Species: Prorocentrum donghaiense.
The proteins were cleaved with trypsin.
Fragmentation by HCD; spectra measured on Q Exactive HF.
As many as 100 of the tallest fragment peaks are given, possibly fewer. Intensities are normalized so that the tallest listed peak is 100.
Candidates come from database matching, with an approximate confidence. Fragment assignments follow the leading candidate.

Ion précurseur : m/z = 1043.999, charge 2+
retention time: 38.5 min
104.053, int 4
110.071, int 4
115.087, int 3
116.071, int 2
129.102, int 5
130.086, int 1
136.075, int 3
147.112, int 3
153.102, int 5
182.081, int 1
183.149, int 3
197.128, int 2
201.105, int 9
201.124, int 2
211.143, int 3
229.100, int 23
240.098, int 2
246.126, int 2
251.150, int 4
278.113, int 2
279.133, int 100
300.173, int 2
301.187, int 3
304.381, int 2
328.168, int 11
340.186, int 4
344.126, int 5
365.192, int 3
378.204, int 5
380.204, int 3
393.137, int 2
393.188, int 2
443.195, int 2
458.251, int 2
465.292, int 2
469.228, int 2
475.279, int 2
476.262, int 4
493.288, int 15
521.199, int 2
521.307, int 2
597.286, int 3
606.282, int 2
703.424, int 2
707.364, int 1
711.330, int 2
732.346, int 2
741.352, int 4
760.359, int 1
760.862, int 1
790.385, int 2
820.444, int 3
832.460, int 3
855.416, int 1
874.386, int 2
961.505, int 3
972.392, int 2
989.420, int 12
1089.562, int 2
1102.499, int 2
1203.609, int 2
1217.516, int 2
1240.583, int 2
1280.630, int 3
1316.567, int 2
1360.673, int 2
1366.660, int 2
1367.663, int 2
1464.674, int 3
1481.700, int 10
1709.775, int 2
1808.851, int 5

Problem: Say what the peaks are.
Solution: y1 182.081, y2 279.133, y3 378.204, b3 380.204, b4 493.288, b6 703.424, b7 832.460, b8 961.505, b9 1089.562, b10 1203.609, b11 1366.660, b12 1481.700, b12²⁺ 741.352, b14 1709.775, b15 1808.851, b4-H2O 475.279, b4-NH3 476.262, b12-NH3 1464.674, b12-H2O²⁺ 732.346, a4 465.292, LP-CO internal 183.149, VP internal 197.128, PM-CO internal 201.105, LP internal 211.143, PM internal 229.100, HL internal 251.150, NY internal 278.113, PMV internal 328.168, PLE internal 340.186, DPM internal 344.126, NHL internal 365.192, NYD internal 393.137, DPMV internal 443.195, PLEE internal 469.228, QNYD internal 521.199, PLEEQ internal 597.286, PLEEQN internal 711.330, immonium M 104.053, immonium H 110.071, immonium Y 136.075, b11+i 1367.663

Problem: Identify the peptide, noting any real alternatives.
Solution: KNHLPLEEQNYDPMVPY
Chance of being right: 0.99
Other candidates: none found

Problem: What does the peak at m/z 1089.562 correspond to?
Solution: That peak, m/z 1089.562, is b9: the first 9 residues (KNHLPLEEQ), charge 1+.

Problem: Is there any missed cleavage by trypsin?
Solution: Missed sites: 1, after K1.

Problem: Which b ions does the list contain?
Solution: b3, b4, b6, b7, b8, b9, b10, b11, b12, b14 and b15.

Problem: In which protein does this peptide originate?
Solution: Ubiquinol-cytochrome c reductase complex 14 kDa protein (PCOR1329_LOCUS30699, A0ABN9SM30, Prorocentrum cordatum), residues 122 to 138.